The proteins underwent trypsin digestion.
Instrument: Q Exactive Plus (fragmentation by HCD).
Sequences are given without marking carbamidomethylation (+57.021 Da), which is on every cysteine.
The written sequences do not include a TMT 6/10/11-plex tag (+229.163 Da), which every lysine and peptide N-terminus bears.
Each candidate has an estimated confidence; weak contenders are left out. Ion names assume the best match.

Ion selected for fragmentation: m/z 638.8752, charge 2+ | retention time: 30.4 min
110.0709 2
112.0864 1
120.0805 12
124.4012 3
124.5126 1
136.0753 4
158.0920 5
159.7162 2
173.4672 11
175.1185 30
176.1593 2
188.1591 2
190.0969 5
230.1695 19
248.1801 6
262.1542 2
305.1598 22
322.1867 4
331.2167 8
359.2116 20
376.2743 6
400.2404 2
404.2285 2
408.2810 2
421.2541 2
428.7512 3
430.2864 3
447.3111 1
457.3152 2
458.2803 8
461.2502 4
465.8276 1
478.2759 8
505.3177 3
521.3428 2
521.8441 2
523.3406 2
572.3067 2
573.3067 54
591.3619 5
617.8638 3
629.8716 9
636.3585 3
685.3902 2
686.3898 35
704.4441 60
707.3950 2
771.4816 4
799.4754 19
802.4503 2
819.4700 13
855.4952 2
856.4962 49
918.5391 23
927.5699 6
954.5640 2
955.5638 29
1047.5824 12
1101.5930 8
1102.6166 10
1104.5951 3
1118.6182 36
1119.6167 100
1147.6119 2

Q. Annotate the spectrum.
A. y1 +R at 175.1185, y2 +F at 322.1867, y3 +V at 421.2541, y4 +G at 478.2759, y5 +I at 591.3619, y6 +L at 704.4441, y7 +D at 819.4700, y8 +V at 918.5391, b1 +E at 359.2116, b2 +V at 458.2803, b3 +D at 573.3067, b4 +L at 686.3898, b5 +I at 799.4754, b6 +G at 856.4962, b7 +V at 955.5638, y1-NH3 at 158.0920, y2-NH3 at 305.1598, y3-NH3 at 404.2285, y4-NH3 at 461.2502, y7-NH3 at 802.4503, a1 at 331.2167, a2 at 430.2864, a5 at 771.4816, a7 at 927.5699, p-H2O^2+ at 629.8716, imm(R-NH3) at 112.0864, imm(F) at 120.0805, cleaved tag at 230.1695

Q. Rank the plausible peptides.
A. EVDLIGVFR
Confidence: 0.99

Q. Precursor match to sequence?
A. Since the calculated m/z is 638.8768, the error works out to -2.4 ppm.

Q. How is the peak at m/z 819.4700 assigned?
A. m/z 819.4700 = y7; the last 7 residues (DLIGVFR), charge 1+.

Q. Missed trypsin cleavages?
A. There are none.